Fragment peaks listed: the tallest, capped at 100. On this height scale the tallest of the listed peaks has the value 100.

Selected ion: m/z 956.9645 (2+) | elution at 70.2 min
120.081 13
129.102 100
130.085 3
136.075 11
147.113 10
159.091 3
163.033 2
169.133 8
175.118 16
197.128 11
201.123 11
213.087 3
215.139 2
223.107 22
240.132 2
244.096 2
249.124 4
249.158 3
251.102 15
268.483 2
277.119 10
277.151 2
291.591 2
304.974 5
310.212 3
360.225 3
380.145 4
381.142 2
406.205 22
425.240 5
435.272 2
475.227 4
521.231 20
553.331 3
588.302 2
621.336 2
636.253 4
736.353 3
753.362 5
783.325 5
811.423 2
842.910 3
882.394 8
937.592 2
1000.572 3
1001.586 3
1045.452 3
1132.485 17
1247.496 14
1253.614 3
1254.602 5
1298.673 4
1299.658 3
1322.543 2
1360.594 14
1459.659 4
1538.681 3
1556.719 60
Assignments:
imm F: 120.081
imm Y: 136.075
int. PV-CO: 169.133
y1: 175.118
int. PV: 197.128
a2: 201.123
int. SY-CO: 223.107
int. SY: 251.102
int. PVL: 310.212
y4: 406.205
int. PVLD: 425.240
y5: 521.231
b5: 553.331
y6: 636.253
y7: 783.325
y15^2: 842.910
y8: 882.394
y9: 1045.452
y10: 1132.485
y11: 1247.496
y12: 1360.594
y13: 1459.659
y14: 1556.719
Interpretation: DLKPVLDSYVFN[Deamidated]DGSSR
Match probability: 99%
Elemental formula: C84H129N21O30 | Calculated mass: 1911.9214 Da | Error: -3.6 ppm | Matched intensity: 58% | Bond coverage: 13 of 16 | Protein match: Tumor susceptibility gene 101 protein (Tsg101, Q61187) | Residues: 34-50 | Stretches of unproven order: D1-L2, G14-S16

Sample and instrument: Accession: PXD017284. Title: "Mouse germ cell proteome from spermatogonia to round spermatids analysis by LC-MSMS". The sample is from Mus musculus. Conditions of this sample: material: male germ cells; time: round spermatids; fraction: fraction 1. Digestion protease: trypsin. Instrument used: Q Exactive HF. Fragmentation used: HCD.